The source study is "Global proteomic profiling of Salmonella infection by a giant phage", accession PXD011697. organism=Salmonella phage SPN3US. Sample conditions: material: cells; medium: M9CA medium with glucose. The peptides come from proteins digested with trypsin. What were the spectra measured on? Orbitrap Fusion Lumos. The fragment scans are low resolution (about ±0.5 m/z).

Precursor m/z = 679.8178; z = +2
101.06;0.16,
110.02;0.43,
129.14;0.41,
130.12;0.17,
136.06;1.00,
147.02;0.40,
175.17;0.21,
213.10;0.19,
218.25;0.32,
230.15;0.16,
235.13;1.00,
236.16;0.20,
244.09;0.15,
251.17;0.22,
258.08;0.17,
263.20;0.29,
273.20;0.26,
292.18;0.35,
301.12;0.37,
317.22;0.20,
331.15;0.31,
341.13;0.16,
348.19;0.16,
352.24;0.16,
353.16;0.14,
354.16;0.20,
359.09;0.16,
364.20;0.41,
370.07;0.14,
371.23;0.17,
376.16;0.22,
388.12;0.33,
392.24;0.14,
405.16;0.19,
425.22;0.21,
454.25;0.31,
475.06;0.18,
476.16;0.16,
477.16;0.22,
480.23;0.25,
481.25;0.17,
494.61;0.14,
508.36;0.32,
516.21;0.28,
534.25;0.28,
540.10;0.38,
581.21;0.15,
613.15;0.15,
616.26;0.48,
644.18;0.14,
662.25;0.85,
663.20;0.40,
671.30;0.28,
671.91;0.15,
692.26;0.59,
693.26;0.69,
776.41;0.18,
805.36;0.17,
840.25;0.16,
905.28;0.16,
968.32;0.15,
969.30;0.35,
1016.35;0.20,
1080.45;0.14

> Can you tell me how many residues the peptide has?
Residues: 11.

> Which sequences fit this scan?
VYQEM(+15.99)PDYVAK
Certainty: near certain

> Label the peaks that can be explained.
129.14	y_1-H2O
136.06	imm. Y
147.02	y_1
218.25	y_2
235.13	a_2
263.20	b_2
317.22	y_3
480.23	y_4
692.26	y_6
968.32	y_8

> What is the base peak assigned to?
It is imm. Y at m/z 136.06: the immonium ion of tyrosine.

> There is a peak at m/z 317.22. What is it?
The ion at m/z 317.22 is y_3, corresponding to the last 3 residues (VAK), charge 1+.

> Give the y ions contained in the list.
y1, y2, y3, y4, y6 and y8.

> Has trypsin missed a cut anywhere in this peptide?
No, none.